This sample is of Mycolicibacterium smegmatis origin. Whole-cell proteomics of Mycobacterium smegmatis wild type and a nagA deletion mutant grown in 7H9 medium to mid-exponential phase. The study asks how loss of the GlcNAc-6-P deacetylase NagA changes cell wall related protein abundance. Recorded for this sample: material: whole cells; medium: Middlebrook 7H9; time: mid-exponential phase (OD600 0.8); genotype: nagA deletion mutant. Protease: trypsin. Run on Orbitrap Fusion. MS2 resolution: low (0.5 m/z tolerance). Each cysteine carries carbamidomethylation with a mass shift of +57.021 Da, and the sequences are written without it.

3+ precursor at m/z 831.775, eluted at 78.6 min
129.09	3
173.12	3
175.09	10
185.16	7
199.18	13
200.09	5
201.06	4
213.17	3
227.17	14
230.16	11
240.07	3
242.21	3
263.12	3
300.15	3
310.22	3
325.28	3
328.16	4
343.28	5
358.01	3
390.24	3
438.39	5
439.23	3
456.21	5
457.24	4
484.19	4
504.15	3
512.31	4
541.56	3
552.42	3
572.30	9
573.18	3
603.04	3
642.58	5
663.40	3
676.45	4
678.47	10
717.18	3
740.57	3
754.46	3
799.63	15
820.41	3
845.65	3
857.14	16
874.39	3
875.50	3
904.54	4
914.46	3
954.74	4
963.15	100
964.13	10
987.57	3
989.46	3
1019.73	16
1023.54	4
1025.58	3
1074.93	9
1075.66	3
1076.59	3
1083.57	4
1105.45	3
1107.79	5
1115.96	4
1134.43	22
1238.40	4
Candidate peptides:
- LLTQIPDDLEPDRAAYVASHLR (confidence 99%)
Molecular formula: C110H177N31O35
Calculated monoisotopic mass: 2492.3023 Da
Cleavages seen: 12 of 21
Observed mass: 2492.303 Da
Order taken from the database: L9-E10, P11-D12, A14-A18, S19-L21
Assignments: 175.09 is y(1) | 512.31 is y(4) | 987.57 is y(9) | 572.30 is y(10)²⁺ | 678.47 is y(12)²⁺ | 799.63 is y(14)²⁺ | 857.14 is y(15)²⁺ | 914.46 is y(16)²⁺ | 963.15 is y(17)²⁺ | 1019.73 is y(18)²⁺ | 1083.57 is y(19)²⁺ | 1134.43 is y(20)²⁺ | 227.17 is b(2) | 328.16 is b(3) | 456.21 is b(4) | 310.22 is b(3)-H2O | 199.18 is a(2) | 300.15 is a(3) | 1074.93 is y(19)-H2O²⁺ or y(19)-NH3²⁺